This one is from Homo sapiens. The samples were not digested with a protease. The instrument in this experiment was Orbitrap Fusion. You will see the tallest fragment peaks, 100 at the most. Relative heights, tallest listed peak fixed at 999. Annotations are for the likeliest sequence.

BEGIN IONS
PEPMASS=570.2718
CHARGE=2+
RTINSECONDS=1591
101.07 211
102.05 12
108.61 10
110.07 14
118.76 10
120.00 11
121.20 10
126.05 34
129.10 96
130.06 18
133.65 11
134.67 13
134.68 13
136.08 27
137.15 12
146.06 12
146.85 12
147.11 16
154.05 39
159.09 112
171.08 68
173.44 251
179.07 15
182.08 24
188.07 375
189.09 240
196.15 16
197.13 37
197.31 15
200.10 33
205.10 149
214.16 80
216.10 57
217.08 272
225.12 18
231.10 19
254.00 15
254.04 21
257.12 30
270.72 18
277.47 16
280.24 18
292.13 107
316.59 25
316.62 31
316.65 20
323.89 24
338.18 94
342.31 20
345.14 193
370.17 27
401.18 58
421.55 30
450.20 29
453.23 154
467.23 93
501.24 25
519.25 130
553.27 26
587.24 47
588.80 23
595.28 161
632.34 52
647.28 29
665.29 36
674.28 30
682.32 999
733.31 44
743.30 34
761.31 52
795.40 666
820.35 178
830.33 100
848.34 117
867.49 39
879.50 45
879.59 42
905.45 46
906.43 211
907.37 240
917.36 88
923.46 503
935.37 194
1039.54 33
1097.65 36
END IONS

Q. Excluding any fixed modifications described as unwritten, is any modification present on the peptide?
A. Nope.

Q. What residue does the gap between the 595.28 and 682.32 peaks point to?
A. Observed difference: 87.04. Matching residue: serine (S). Residue mass: 87.03.

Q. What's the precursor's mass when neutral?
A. 1138.529 Da = 2 × (m/z − 1.00728).

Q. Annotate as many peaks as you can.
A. {"182.08": "y_1+", "338.18": "y_2+", "467.23": "y_3+", "595.28": "y_4+", "682.32": "y_5+", "795.40": "y_6+", "923.46": "y_7+", "217.08": "b_2+", "345.14": "b_3+", "450.20": "y_3-NH3+", "665.29": "y_5-NH3+", "905.45": "y_7-H2O+", "906.43": "y_7-NH3+", "453.23": "y_7-H2O++", "189.09": "a_2+", "216.10": "int(SQ)", "501.24": "int(SQER)", "102.05": "imm(E)", "136.08": "imm(Y)"}

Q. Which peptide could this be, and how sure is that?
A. {"SEQISQERY": 0.99}

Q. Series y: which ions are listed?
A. y1, y2, y3, y4, y5, y6 and y7.

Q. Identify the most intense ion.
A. Ion y_5+ is the peak at m/z 682.32: the last 5 residues (SQERY), charge 1+.

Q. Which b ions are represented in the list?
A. b2 and b3.

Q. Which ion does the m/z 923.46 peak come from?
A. The signal at m/z 923.46 is annotated y_7+: the last 7 residues (QISQERY), charge 1+.